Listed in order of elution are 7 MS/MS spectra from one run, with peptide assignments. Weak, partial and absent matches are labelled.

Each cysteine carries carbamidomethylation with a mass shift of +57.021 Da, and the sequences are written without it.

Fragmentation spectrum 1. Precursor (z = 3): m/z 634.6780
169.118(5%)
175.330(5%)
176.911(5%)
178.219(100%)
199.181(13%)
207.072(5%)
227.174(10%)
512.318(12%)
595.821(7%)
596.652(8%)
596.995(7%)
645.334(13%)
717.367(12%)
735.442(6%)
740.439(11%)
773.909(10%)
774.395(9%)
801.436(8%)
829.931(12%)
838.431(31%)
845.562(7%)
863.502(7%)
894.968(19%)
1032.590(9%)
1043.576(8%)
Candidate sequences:
1. ILELDQFK[GG]GQQGQKR	0.95
2. ILELDQFKGQQGQK[GG]R	0.05
These differ only in where the modification sits.
Monoisotopic mass: 1901.0119 Da
Precursor error: +0.1 ppm
Explained intensity: 38%
Protein match: X-ray repair cross-complementing protein 6 (XRCC6, P12956)
Peak annotations, taking the likeliest candidate:
801.44: y7+
1043.58: y8+
595.82: y9++
717.37: y11++
773.91: y12++
838.43: y13++
894.97: y14++
227.17: b2+
829.93: y13-NH3++
199.18: a2+

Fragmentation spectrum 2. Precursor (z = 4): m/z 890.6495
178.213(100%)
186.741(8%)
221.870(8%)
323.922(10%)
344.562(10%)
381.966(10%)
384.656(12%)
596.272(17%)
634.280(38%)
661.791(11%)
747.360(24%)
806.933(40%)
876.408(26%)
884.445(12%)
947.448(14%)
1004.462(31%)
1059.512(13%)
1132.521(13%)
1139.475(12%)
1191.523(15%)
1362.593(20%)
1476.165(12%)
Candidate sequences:
1. LAEQAERYDDMATCMK[GG]AVTEQGAELSNEER	0.90
Monoisotopic mass: 3558.5661 Da
Precursor error: +0.8 ppm
Explained intensity: 46%
Protein match: 14-3-3 protein theta (YWHAQ, P27348)
Peak annotations:
634.28: y5+
747.36: y6+
876.41: y7+
947.45: y8+
1004.46: y9+
1132.52: y10+
1362.59: y12+
1191.52: b10+
596.27: b10++
661.79: b11++

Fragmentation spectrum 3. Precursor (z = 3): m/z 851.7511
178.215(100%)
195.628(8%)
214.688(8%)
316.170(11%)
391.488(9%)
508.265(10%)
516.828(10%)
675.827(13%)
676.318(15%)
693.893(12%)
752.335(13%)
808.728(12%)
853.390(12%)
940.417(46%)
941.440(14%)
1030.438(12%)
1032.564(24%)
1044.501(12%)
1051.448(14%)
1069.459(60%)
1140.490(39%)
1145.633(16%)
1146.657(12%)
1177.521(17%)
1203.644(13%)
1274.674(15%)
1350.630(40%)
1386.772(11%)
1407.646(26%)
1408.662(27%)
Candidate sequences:
1. QQK[GG]AYIATQGPLAESTEDFWR	0.90
Monoisotopic mass: 2552.2296 Da
Precursor error: +0.7 ppm
Explained intensity: 43%
Protein match: Receptor-type tyrosine-protein phosphatase F (PTPRF, P10586)
Peak annotations:
508.27: y3+
752.34: y5+
853.39: y6+
940.42: y7+
1069.46: y8+
1140.49: y9+
1350.63: y11+
675.83: y11++
1407.65: y12+
1051.45: y8-H2O+

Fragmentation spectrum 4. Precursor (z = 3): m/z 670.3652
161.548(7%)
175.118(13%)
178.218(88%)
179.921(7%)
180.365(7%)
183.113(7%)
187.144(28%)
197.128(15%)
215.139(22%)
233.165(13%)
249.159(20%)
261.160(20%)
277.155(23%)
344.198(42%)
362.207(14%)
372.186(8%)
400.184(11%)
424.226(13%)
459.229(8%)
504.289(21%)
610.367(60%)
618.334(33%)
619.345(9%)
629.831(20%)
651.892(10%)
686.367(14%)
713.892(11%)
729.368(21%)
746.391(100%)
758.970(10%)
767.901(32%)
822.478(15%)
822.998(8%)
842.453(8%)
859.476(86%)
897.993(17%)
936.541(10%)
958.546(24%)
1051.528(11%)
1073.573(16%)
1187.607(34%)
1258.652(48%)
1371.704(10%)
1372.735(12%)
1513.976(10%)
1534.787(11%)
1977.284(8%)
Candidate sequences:
1. LTFLYLANDVIQNSK[GG]R	0.99
Monoisotopic mass: 2008.0742 Da
Precursor error: -0.2 ppm
Explained intensity: 71%
Peak annotations:
175.12: y1+
504.29: y3+
618.33: y4+
746.39: y5+
859.48: y6+
958.55: y7+
1073.57: y8+
1187.61: y9+
1258.65: y10+
629.83: y10++
686.37: y11++
1534.79: y12+
767.90: y12++
897.99: y14++
215.14: b2+
362.21: b3+
822.48: b7+
729.37: y5-NH3+
842.45: y6-NH3+
197.13: b2-H2O+
344.20: b3-H2O+
187.14: a2+
233.17: int(FL-CO)
249.16: int(LY-CO)
261.16: int(FL)
277.16: int(LY)
400.18: int(ANDV)
424.23: int(FLY)

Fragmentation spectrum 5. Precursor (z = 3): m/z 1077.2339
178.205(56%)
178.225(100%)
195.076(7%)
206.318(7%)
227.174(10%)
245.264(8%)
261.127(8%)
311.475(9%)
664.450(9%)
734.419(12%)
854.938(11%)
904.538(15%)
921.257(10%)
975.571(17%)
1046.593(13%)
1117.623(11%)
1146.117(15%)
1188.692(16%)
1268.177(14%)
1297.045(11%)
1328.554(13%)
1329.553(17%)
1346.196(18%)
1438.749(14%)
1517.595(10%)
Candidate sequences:
1. IIQGQGVDEPLSETGFK[GG]QAAAAGIFLNNVK	0.60
Peak annotations:
734.42: y6+
904.54: y8+
975.57: y9+
1046.59: y10+
1117.62: y11+
1188.69: y12+
227.17: b2+

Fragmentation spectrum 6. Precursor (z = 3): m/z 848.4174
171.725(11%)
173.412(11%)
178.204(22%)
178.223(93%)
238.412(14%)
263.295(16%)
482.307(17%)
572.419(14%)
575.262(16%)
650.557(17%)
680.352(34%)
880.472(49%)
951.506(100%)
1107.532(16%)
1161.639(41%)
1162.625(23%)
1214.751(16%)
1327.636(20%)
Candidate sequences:
1. MYQK[GG]GQETSTNPIASIFAWTR	0.60
Peak annotations:
680.35: y5+
880.47: y7+
951.51: y8+
1161.64: y10+
575.26: b9-H2O++

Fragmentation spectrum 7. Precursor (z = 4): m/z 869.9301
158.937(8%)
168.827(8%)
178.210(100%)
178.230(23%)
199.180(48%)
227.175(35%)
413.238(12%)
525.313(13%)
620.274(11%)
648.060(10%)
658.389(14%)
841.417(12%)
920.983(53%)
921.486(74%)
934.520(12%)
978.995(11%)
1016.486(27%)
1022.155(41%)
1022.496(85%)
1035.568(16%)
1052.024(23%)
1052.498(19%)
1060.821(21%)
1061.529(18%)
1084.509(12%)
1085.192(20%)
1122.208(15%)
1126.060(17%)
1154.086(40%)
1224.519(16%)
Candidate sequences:
1. ILADPSDDTK[GG]GFFDPNTHENLTYLQLLER	0.90
Monoisotopic mass: 3475.6896 Da
Precursor error: +0.5 ppm
Explained intensity: 56%
Protein match: Epiplakin (EPPK1, P58107)
Peak annotations:
658.39: y5+
934.52: y7+
1035.57: y8+
920.98: y15++
1052.02: y17++
1154.09: y19++
1022.16: y25+++
227.18: b2+
413.24: b4+
199.18: a2+
921.49: y15++ isotope
1022.50: y25+++ isotope

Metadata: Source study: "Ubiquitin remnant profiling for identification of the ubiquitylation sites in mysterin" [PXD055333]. Organism of origin: Homo sapiens. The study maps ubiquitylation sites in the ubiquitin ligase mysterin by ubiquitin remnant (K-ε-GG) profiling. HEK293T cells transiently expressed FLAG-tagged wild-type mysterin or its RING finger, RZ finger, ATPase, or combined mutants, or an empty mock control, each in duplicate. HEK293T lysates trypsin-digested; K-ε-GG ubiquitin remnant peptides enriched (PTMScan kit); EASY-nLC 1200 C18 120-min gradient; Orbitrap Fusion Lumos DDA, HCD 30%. The protease used was trypsin. MS/MS on Orbitrap Fusion Lumos, fragmentation by HCD.